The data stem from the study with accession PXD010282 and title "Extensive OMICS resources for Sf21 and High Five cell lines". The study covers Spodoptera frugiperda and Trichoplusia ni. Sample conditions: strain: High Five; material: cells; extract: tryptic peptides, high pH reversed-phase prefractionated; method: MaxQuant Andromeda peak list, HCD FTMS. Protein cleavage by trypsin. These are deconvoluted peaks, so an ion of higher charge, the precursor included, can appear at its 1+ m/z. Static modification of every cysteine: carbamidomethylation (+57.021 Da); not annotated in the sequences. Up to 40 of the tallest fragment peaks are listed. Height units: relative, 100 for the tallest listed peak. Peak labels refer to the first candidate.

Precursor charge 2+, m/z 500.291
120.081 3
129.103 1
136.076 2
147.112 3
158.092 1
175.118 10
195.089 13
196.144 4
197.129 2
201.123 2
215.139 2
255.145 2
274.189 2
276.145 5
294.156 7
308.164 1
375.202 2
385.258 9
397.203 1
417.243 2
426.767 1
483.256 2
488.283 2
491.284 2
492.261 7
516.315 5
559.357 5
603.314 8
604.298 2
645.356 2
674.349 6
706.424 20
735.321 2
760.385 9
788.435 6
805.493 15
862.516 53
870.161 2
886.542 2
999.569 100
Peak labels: 175.118 (y1 +R), 559.357 (y5), 706.424 (y6 +F), 805.493 (y7 +V), 862.516 (y8 +G), 195.089 (b2 +HG), 294.156 (b3 +V), 158.092 (y1-NH3), 276.145 (b3-H2O), 491.284 (precursor-H2O++), 999.569 (precursor), 120.081 (immonium F)
Proposed peptides:
- HGVFSAILR, 99%
Share of listed intensity explained: 72%
Cleavages seen: 5 of 8
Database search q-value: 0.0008
Residues whose order the peaks leave open: S5-L8